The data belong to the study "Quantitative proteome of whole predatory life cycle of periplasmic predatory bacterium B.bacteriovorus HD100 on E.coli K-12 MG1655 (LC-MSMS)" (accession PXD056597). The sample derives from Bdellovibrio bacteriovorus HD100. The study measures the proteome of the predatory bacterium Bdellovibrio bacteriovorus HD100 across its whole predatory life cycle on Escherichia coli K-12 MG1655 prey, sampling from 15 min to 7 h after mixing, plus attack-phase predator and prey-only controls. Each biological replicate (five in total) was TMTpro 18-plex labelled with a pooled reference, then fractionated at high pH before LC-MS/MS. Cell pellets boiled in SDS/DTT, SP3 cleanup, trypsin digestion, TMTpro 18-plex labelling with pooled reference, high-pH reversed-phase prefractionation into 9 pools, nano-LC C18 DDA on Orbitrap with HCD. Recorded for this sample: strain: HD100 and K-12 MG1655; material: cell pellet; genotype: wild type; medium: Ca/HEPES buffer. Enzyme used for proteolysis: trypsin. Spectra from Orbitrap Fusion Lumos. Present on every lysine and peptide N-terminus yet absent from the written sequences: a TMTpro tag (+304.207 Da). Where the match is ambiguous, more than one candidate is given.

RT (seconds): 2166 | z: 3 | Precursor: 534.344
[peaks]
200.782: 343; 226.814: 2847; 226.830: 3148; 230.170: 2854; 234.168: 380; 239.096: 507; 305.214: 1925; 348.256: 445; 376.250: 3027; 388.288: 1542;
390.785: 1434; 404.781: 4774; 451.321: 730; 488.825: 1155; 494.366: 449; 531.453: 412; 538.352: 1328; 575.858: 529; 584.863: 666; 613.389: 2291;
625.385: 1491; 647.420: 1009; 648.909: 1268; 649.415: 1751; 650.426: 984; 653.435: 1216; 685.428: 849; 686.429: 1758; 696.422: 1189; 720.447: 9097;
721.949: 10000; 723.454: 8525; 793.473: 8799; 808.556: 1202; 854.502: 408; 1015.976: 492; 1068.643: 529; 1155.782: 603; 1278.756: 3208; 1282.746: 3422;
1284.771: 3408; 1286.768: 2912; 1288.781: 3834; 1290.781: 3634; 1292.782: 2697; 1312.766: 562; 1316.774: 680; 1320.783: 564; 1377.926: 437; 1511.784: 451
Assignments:
y1 +K	451.321
y2 +S	538.352
y3 +S	625.385
y4 +A	696.422
y5 +P	793.473
y6^2+ +K	613.389
b1 +A	376.250
b2 +K	808.556
b2^2+	404.781
b4^2+ +PA	488.825
b6^2+ +SS	575.858
a1	348.256
intact tag	305.214
Peptide: AKPASSK
Match confidence: 0.99
Modifications: only the fixed ones
Formula: C53[13C]21H128N12[15N]6O19
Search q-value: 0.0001
Source protein: Large ribosomal subunit protein uL1 (rplA, Q6MJ04)
Residues: 197-203
Neutral mass: 1600.010 Da
Order not fixed by the main ion series: none